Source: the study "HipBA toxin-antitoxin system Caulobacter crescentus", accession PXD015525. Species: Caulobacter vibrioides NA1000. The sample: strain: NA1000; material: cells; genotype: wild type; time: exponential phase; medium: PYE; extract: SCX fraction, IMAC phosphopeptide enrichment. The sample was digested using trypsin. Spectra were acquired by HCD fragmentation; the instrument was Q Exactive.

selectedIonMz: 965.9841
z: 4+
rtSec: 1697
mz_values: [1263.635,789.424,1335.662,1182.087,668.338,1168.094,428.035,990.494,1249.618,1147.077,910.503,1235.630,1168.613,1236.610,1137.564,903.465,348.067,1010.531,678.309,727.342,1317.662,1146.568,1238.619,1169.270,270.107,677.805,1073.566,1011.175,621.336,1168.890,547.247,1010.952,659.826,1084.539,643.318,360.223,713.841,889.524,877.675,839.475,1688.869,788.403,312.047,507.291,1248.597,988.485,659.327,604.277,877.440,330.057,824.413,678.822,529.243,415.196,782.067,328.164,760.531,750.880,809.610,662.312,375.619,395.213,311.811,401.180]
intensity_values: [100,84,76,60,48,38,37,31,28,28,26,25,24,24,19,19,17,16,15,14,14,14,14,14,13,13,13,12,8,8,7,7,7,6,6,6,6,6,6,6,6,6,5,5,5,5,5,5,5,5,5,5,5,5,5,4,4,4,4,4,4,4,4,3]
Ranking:
1. LMDDRTPSYQFVPIRVTGTNAYPTFSNPANFNVK (high)
PTMs: none
Share of listed intensity explained: 61%
From protein: TonB-dependent receptor (CCNA_03248, A0A0H3CB68)
Species: Caulobacter vibrioides
Neutral mass: 3859.907 Da
Stretches of unproven order: L1-P7, S8-Q10, P13-T17, G18-N20, P28-A29, N32-K34
Peak identities: 1263.635 -> b22 2+ | 789.424 -> y7 | 1335.662 -> y12 | 1182.087 -> b21 2+ | 668.338 -> y12 2+ | 990.494 -> y9 | 1147.077 -> y21-H2O 2+ | 1137.564 -> y10 | 903.465 -> y8 | 1010.531 -> b17 2+ | 678.309 -> b11 2+ 13C | 727.342 -> b12 2+ | 1317.662 -> y12-H2O | 1146.568 -> b20 2+ | 1238.619 -> y11 | 677.805 -> b11 2+ | 621.336 -> y5 | 547.247 -> int PTFSN | 659.826 -> y12-NH3 2+ | 643.318 -> int PANFNV | 360.223 -> y3 | 788.403 -> b21 3+ | 507.291 -> y4 | 659.327 -> y12-H2O 2+ | 604.277 -> b10 2+ | 415.196 -> b7 2+ | 395.213 -> y7 2+